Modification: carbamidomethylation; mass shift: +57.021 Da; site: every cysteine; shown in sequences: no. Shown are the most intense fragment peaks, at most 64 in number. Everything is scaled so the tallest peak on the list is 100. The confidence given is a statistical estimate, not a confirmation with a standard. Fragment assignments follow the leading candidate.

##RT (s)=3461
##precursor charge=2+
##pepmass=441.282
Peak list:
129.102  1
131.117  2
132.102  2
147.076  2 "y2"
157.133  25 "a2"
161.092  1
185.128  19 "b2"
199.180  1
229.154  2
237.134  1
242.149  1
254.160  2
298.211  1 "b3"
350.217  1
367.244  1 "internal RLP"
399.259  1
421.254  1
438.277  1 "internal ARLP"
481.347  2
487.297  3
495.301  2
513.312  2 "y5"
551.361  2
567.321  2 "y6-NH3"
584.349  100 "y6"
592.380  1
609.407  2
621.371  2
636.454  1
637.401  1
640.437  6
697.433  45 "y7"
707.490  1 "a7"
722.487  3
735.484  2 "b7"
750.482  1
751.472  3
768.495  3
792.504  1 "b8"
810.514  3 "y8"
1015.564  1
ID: ALLARLPGA
Posterior probability: 40%
Could also be: ALLAPLRGA - 30%; AIIPLRAGA - 15%
Another sequence also explains some of the peaks.

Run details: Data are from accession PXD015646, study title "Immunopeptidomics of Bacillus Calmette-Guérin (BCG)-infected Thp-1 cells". Recorded for this sample: organism: Homo sapiens infected with Mycobacterium bovis BCG; strain: THP-1; material: macrophage-like cells (PMA-differentiated); treatment: infection with BCG-GFP; extract: HLA class I-bound peptides (W6/32 immunoprecipitation); fraction: pooled even HPLC fractions. Protease treatment was omitted before the peptides were measured. Measured on Orbitrap Fusion Lumos.